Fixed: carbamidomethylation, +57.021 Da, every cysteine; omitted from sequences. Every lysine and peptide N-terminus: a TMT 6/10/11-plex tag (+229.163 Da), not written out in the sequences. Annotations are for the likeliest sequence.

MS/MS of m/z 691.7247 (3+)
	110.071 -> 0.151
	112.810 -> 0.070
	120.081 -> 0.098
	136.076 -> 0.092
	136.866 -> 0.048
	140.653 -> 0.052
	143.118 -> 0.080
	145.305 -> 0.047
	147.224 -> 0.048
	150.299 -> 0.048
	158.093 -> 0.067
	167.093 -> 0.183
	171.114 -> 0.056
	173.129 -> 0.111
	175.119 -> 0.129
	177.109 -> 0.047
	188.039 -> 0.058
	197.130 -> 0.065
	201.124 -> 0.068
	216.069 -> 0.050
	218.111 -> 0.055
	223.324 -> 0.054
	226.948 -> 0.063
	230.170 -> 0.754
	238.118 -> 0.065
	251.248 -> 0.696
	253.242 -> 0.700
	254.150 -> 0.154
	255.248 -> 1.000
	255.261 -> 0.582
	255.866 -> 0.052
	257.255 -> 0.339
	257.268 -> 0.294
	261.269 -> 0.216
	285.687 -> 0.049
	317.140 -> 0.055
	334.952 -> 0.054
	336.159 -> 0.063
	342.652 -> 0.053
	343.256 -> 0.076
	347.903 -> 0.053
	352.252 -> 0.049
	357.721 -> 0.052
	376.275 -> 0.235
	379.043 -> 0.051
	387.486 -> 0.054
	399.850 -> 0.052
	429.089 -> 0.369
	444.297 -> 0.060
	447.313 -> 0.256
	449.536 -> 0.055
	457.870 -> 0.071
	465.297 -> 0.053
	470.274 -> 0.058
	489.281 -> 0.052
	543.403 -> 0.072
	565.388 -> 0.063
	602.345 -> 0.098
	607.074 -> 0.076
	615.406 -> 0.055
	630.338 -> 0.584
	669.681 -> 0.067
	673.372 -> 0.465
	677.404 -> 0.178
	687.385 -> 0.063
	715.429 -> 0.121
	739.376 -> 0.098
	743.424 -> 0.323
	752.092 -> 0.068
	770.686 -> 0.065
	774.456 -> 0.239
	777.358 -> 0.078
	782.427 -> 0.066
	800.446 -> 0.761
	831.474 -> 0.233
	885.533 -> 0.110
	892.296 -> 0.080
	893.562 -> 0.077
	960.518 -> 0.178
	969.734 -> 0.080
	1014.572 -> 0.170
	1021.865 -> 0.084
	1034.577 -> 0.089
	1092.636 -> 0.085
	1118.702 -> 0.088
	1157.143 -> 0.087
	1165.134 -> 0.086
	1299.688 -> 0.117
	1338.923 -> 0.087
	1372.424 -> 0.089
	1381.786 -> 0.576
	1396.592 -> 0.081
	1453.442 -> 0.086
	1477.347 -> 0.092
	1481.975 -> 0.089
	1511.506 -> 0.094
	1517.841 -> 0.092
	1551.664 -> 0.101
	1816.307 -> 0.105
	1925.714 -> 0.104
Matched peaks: y(1) +K (376.275) | y(2) +A (447.313) | y(4) +TE (677.404) | y(5) +P (774.456) | y(6) +G (831.474) | y(7) +E (960.518) | b(6) (630.338) | b(7) +L (743.424) | b(8) +G (800.446) | b(10) +LT (1014.572) | b(8)-H2O (782.427) | a(6) (602.345) | a(7) (715.429) | whole tag (230.170)
Putative peptide: GAGTGGLGLTVEGPTEAK
Conf.: 0.99
Mods: only the fixed ones
Monoisotopic mass: 2072.1519 Da
Precursor error: +0.2 ppm
Share of listed intensity explained: 28%
Bond coverage: 10 of 17
Protein: Filamin-B-like (A0A3Q2DPS8)
Organism: Cyprinodon variegatus
Neutral mass: 2072.152 Da

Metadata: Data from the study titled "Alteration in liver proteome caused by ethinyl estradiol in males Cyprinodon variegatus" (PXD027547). Sample organism: Cyprinodon variegatus. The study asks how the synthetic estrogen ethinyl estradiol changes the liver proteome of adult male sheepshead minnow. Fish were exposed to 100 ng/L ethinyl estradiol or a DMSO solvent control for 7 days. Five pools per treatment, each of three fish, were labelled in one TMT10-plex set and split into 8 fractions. Sample conditions: run type: fraction series; material: liver; sex: male; TMT mix: 5 ethinyl estradiol 100 ng/L pools and 5 solvent control (DMSO) pools; time: 7 days exposure. Proteolysis: trypsin. Measurements were performed with LTQ Orbitrap Elite as the instrument.